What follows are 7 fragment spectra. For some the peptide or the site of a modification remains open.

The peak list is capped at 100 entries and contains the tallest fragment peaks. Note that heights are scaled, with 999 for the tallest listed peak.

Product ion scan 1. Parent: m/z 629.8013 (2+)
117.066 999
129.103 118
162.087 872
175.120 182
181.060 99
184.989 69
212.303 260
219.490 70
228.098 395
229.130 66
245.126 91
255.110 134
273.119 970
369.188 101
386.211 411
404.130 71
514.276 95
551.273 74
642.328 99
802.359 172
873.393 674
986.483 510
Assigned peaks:
- y1, 175.120
- y4, 514.276
- y5, 642.328
- y6, 802.359
- y8, 986.483
- b2, 273.119
- b3, 386.211
- b7, 873.393
- y3-NH3, 369.188
- b2-H2O, 255.110
- a1, 117.066
- a2, 245.126
Interpretation: (+57.02)-SQIAC(+57.02)QQPNR
P(correct): 0.70

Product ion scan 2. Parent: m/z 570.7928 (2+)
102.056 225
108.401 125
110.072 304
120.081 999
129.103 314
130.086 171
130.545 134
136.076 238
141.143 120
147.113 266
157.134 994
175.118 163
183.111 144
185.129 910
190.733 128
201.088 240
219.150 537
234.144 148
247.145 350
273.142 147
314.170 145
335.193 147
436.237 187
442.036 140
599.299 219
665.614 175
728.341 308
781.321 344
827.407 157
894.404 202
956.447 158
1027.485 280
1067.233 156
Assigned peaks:
- y1, 147.113
- y2, 234.144
- y3, 335.193
- y4, 436.237
- y5, 599.299
- y6, 728.341
- y7, 827.407
- y8, 956.447
- y9, 1027.485
- b2, 185.129
- b3, 314.170
- y1-H2O, 129.103
- y1-NH3, 130.086
- a2, 157.134
- internal AE, 201.088
- imm E, 102.056
- imm Y, 136.076
Interpretation: IAEVQ(+0.98)YTTSK
P(correct): 0.99

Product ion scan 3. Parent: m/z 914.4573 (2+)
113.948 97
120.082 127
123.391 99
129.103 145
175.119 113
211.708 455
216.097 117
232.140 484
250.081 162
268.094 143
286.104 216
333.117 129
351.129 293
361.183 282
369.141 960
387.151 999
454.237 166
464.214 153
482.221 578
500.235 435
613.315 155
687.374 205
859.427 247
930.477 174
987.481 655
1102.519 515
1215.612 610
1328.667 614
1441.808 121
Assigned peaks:
- y1, 175.119
- y2, 232.140
- y3, 361.183
- y7, 687.374
- y9, 859.427
- y10, 930.477
- y11, 987.481
- y12, 1102.519
- y13, 1215.612
- y14, 1328.667
- b2, 286.104
- b3, 387.151
- b4, 500.235
- b5, 613.315
- b2-H2O, 268.094
- b3-H2O, 369.141
- b4-H2O, 482.221
- internal NT, 216.097
Interpretation: (+42.01)-ENTIIIDGAGDAAAIEGR
P(correct): 0.85

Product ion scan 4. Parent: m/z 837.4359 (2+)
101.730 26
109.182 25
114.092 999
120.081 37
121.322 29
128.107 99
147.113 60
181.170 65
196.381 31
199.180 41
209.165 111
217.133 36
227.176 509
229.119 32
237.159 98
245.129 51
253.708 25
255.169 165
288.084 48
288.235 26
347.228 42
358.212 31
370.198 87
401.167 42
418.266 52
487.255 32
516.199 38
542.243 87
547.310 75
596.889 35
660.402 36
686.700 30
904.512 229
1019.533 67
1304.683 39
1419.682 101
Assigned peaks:
- y1, 147.113
- y3, 347.228
- y4, 418.266
- y5, 547.310
- y6, 660.402
- y8, 904.512
- y9, 1019.533
- y12, 1304.683
- y13, 1419.682
- b2, 255.169
- b3, 370.198
- b5, 542.243
- b2-H2O, 237.159
- a1, 114.092
- a2, 227.176
- internal PF-CO, 217.133
- internal LD, 229.119
- internal PF, 245.129
- internal DGD, 288.084
- internal PFI, 358.212
- internal LDGD, 401.167
- internal PFIE, 487.255
- imm F, 120.081
Interpretation: (+42.01)-VLDGDLDPFIEASLK
P(correct): 0.85

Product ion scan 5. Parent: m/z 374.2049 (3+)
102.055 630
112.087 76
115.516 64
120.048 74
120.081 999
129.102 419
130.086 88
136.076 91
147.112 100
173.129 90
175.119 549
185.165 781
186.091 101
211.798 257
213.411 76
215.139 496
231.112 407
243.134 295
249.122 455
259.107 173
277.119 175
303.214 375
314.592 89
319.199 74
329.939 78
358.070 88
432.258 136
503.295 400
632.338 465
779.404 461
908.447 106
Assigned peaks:
- y1, 175.119
- y2, 303.214
- y3, 432.258
- y4, 503.295
- y5, 632.338
- y6, 779.404
- y7, 908.447
- a2, 185.165
- internal LE-CO, 215.139
- internal LE, 243.134
- internal EF-CO, 249.122
- internal EF-H2O, 259.107
- internal EF, 277.119
- imm E, 102.055
- imm R-NH3, 112.087
- imm F, 120.081
Interpretation: VLEFEAQ(+0.98)KR
P(correct): 0.99

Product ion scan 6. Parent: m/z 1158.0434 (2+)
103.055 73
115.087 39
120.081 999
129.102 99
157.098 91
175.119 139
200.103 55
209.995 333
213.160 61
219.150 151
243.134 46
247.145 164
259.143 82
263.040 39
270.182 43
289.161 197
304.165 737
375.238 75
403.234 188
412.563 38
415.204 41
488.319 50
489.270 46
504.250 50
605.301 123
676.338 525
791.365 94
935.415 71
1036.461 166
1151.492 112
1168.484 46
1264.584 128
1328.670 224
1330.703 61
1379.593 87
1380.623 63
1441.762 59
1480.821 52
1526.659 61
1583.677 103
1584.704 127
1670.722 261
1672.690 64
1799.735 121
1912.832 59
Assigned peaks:
- y1, 175.119
- y3, 289.161
- y5, 504.250
- y6, 605.301
- y7, 676.338
- y8, 791.365
- y10, 935.415
- y11, 1036.461
- y12, 1151.492
- y13, 1264.584
- y14, 1379.593
- y15, 1526.659
- y16, 1583.677
- y17, 1670.722
- y18, 1799.735
- y19, 1912.832
- b2, 157.098
- b3, 304.165
- b4, 403.234
- a2, 129.102
- a4, 375.238
- internal VL, 213.160
- internal VF-CO, 219.150
- internal LE, 243.134
- internal VF, 247.145
- internal FVLE, 489.270
- imm F, 120.081
Interpretation: GVFVLESGFDLDTGSN(+0.98)ATSQGGR
P(correct): 0.99

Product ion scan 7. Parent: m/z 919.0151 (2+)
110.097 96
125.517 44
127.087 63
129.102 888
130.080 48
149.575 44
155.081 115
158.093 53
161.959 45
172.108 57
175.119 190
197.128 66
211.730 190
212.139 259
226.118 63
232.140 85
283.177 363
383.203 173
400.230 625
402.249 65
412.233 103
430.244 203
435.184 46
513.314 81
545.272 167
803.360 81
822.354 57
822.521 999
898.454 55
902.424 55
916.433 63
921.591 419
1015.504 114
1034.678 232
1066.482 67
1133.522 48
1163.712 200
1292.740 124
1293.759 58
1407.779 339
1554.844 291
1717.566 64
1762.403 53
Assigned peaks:
- y1, 175.119
- y3, 400.230
- y4, 513.314
- y7, 822.521
- y8, 921.591
- y9, 1034.678
- y10, 1163.712
- y11, 1292.740
- y12, 1407.779
- y13, 1554.844
- b2, 155.081
- b3, 283.177
- b4, 430.244
- b5, 545.272
- b7, 803.360
- b8, 916.433
- b9, 1015.504
- y1-NH3, 158.093
- y3-NH3, 383.203
- b4-H2O, 412.233
- a2, 127.087
- a4, 402.249
- internal VP, 197.128
- internal PQ, 226.118
Interpretation: (+26.02)-AGKFDEEIVPVLIPQR
P(correct): 0.90

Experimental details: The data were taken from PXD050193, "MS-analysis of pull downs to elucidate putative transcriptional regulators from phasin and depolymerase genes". Material from Cupriavidus necator H16 was analysed. Promoter pull-down assays with crude protein extracts of a Ralstonia eutropha (Cupriavidus necator) H16-derived PHA copolymer-producing strain were used to find putative transcriptional regulators of the phasin gene phaP1 and the depolymerase genes phaZ3 and phaZ5. Extracts came from the growth phase (24 h, basal PHA) and the PHA-accumulation phase (72 h) on canola oil. The enzyme used for digestion was trypsin. The mass spectrometer used for acquisition was Q Exactive HF. Fragment peaks have been charge-reduced to 1+ wherever their charge could be determined.